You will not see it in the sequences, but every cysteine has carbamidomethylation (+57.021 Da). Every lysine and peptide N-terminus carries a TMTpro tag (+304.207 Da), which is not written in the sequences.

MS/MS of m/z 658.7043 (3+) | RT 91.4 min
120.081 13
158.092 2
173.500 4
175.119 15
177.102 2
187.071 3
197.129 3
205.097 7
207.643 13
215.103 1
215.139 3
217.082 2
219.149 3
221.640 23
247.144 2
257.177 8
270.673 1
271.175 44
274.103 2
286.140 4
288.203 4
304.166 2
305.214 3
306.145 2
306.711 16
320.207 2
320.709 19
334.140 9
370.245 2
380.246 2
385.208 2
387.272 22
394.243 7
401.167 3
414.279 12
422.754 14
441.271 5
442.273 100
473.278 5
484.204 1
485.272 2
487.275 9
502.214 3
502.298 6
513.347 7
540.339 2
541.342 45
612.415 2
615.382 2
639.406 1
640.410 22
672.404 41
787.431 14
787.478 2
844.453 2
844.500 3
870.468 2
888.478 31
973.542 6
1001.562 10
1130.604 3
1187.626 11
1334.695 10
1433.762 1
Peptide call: HVVFGEITDGLDVLR 0.99
Calculated mass: 1973.0907 Da
Mass error: +0.2 ppm
Intensity explained: 90%
Bond coverage: 14 of 14
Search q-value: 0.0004
Protein: peptidylprolyl isomerase (Ppie, A0ABK0L608)
Residues: 262-276
Taxon: Rattus norvegicus
Fragment annotation: immonium F at 120.08; y1-NH3 at 158.09; y1 at 175.12; FG-CO internal at 177.10; GE internal at 187.07; IT-H2O internal at 197.13; FG internal at 205.10; DV internal at 215.10; IT internal at 215.14; TD internal at 217.08; VF-CO internal at 219.15; b1++ at 221.64; VF internal at 247.14; b2++ at 271.18; TDG internal at 274.10; DGL internal at 286.14; y2 at 288.20; VFG internal at 304.17; tag ion at 305.21; b3++ at 320.71; FGE internal at 334.14; y3-NH3 at 370.25; GLDV internal at 385.21; y3 at 387.27; b4++ at 394.24; DGLD internal at 401.17; a1 at 414.28; b5++ at 422.75; LDVL internal at 441.27; b1 at 442.27; y4-NH3 at 485.27; b6++ at 487.28; y4 at 502.30; a2 at 513.35; b2 at 541.34; a3 at 612.42; y5 at 615.38; b3 at 640.41; y6 at 672.40; y7 at 787.43; b4 at 787.48; b5 at 844.50; y8-H2O at 870.47; y8 at 888.48; b6 at 973.54; y9 at 1001.56; y10 at 1130.60; y11 at 1187.63; y12 at 1334.70; y13 at 1433.76

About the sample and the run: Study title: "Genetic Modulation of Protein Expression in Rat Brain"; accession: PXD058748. Sample origin: Rattus norvegicus. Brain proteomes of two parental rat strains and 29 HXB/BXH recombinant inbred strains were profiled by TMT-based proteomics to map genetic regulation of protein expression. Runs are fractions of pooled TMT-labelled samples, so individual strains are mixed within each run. Sample conditions: material: whole brain. Proteolysis: trypsin. Mass spectrometer: Orbitrap Fusion. Fragmentation method: HCD.